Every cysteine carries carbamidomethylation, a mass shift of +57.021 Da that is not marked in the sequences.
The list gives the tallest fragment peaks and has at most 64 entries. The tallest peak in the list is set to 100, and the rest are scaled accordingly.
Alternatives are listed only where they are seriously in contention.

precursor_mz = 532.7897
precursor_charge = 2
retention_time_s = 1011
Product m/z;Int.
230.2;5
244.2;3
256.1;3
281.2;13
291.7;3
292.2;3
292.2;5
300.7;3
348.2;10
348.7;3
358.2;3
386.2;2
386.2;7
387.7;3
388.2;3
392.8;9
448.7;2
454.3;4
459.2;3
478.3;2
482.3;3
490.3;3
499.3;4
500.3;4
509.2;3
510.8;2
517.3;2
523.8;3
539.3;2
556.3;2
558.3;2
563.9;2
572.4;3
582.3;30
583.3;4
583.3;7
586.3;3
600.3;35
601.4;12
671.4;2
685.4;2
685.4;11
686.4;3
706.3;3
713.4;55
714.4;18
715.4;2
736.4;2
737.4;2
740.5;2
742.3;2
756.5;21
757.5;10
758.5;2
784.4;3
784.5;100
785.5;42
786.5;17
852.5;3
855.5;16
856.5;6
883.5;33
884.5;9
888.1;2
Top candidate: RNDITLAVY
Estimated confidence: secure, 98%
Modified residues: none | Elemental formula: C47H77N13O15 | Calculated monoisotopic mass: 1063.5662 Da | Matched intensity: 74% | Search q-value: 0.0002 | Neutral mass: 1063.565 Da | Peptide ends: one end was not made by the enzyme | Order not shown by the fragments: R1-D3
Peak labels:
ion	m/z
y2	281.2
b6-H2O 2+	348.2
a3	358.2
b3	386.2
b7 2+	392.8
b4-NH3	482.3
b4	499.3
a5	572.4
b5-H2O	582.3
b5	600.3
b5 isotope	601.4
a6	685.4
b6	713.4
b6 isotope	714.4
a7	756.5
b7	784.5
b7 isotope	785.5
a8	855.5
b8	883.5
b8 isotope	884.5

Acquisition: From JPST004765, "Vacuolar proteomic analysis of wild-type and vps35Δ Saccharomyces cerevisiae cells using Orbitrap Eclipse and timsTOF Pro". Sample species: Saccharomyces cerevisiae. Conditions of this sample: strain: BY4741; material: isolated vacuoles; genotype: wild type; time: stationary phase. enzyme=trypsin. Fragments were measured at unit resolution, so match them within 0.5 m/z.